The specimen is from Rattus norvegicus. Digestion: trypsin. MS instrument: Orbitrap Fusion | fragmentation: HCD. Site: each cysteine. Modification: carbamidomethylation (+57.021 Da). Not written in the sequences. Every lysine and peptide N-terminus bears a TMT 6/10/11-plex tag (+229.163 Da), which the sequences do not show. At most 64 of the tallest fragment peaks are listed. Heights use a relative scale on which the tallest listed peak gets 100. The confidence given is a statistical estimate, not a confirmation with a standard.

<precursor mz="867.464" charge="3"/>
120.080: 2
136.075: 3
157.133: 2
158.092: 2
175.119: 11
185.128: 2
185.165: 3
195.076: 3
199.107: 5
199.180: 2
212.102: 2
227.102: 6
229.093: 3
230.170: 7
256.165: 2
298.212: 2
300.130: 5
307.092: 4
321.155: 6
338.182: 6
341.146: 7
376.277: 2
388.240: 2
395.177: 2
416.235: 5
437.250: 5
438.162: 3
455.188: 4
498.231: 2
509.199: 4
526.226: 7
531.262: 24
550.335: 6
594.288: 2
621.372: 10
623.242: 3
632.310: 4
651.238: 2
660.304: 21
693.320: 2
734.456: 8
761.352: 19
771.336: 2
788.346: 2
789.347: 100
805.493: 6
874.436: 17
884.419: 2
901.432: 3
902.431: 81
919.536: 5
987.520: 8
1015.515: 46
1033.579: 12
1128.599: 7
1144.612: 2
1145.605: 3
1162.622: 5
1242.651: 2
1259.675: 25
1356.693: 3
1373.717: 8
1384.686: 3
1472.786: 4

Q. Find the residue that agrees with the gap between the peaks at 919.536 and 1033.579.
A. The spacing of 114.043 matches asparagine (N), whose residue mass is 114.043.

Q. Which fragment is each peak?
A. y1 +R = 175.119 | y2 +Y = 338.182 | y3 +V = 437.250 | y4 +L = 550.335 | y5 +A = 621.372 | y6 +L = 734.456 | y7 +A = 805.493 | y8 +N = 919.536 | y9 +N = 1033.579 | y10 +E = 1162.622 | y11 +P = 1259.675 | y12 +N = 1373.717 | y13 +V = 1472.786 | b2 +GE = 416.235 | b3 +D = 531.262 | b4 +E = 660.304 | b5 +E = 789.347 | b6 +L = 902.431 | b7 +L = 1015.515 | b8 +I = 1128.599 | y1-NH3 = 158.092 | y2-NH3 = 321.155 | y10-H2O = 1144.612 | y10-NH3 = 1145.605 | y11-NH3 = 1242.651 | y12-NH3 = 1356.693 | b5-H2O = 771.336 | b6-H2O = 884.419 | a2 = 388.240 | a4 = 632.310 | a5 = 761.352 | a6 = 874.436 | a7 = 987.520 | internal-AL-CO = 157.133 | internal-AL = 185.128 | internal-PE-CO = 199.107 | internal-NP = 212.102 | internal-PE = 227.102 | internal-NN = 229.093 | internal-ALA = 256.165 | internal-LAL = 298.212 | internal-NNA = 300.130 | internal-NPE = 341.146 | internal-NPEN = 455.188 | internal-PENNA = 526.226 | Imm-Y = 136.075 | cleaved tag = 230.170

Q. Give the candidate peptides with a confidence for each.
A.
  GEDEELLIVNPENNALALVYR [99%]

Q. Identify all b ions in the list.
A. b2, b3, b4, b5, b6, b7 and b8.